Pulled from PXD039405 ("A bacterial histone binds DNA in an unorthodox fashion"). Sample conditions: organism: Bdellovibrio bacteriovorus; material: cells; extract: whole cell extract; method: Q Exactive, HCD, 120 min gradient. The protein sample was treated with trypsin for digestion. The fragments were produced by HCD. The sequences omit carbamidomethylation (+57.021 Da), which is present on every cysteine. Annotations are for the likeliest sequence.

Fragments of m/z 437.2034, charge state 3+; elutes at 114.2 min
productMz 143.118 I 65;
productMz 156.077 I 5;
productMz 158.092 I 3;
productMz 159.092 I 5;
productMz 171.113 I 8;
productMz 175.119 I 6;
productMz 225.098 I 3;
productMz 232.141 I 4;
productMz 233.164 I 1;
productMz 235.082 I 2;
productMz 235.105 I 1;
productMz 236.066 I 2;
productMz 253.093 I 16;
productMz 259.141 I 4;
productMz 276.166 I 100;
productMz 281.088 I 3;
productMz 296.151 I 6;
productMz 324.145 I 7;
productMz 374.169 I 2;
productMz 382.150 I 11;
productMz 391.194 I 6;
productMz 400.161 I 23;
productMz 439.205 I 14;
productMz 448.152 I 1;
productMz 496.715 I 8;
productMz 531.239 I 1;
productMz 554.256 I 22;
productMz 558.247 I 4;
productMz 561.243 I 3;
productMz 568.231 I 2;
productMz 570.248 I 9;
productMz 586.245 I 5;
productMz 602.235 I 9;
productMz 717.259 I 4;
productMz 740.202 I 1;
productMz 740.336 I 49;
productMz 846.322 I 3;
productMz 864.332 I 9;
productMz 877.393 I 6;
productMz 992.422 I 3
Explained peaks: [(175.119, "y1 +R"), (276.166, "y2 +T"), (391.194, "y3 +D"), (554.256, "y4 +Y"), (740.336, "y5 +W"), (877.393, "y6 +H"), (439.205, "y6²⁺"), (992.422, "y7 +D"), (496.715, "y7²⁺"), (570.248, "y8²⁺ +F"), (171.113, "b2 +GL"), (158.092, "y1-NH3"), (259.141, "y2-NH3"), (374.169, "y3-NH3"), (561.243, "y8-H2O²⁺"), (143.118, "a2"), (225.098, "int DH-CO"), (253.093, "int DH"), (296.151, "int HW-CO"), (324.145, "int HW"), (400.161, "int FDH"), (602.235, "int DHWY"), (159.092, "imm. W")]
Peptide: GLFDHWYDTR, 99%
PTMs: none; Elemental formula: C61H80N16O17; Share of listed intensity explained: 87%; Protein match: Alginate export domain-containing protein (B9G79_02685, A0A1Z3N565); Measured neutral mass: 1308.588 Da; Order not fixed by the main ion series: G1-L2